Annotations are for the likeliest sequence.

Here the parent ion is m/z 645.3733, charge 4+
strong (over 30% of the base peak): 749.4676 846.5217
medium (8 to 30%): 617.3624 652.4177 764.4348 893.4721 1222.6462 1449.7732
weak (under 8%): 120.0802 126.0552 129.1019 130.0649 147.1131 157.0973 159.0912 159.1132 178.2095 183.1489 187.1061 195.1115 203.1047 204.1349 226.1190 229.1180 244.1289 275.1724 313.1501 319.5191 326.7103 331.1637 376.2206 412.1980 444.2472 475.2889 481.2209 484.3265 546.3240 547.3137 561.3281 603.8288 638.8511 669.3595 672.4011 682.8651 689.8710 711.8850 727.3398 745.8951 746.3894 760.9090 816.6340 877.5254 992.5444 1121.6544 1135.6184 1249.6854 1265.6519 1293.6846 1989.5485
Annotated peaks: 484.3265 is y4; 652.4177 is y6; 326.7103 is y6^2+; 749.4676 is y7; 846.5217 is y8; 157.0973 is b2; 244.1289 is b3; 764.4348 is b8; 877.5254 is b9; 1249.6854 is b13; 689.8710 is b14^2+; 1449.7732 is b15; 760.9090 is b16^2+; 226.1190 is b3-H2O; 129.1019 is a2; 159.1132 is internal-VS-CO; 187.1061 is internal-VS; 195.1115 is internal-PP
Putative peptide: GVSPGRPLLTAAEEAALVPPPAPLVR
Est. probability: 90%
Competing matches: none
Mods: none | Monoisotopic mass: 2577.4643 Da | Bonds covered: 12 of 25 | Neutral mass: 2577.464 Da

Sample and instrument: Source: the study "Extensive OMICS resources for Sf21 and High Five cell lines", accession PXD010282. The study's record names Spodoptera frugiperda and Trichoplusia ni. Conditions of this sample: strain: High Five; material: cells; extract: tryptic peptides, high pH reversed-phase prefractionated; method: MaxQuant Andromeda peak list, HCD FTMS. Protease used: trypsin. These are deconvoluted peaks, so an ion of higher charge, the precursor included, can appear at its 1+ m/z.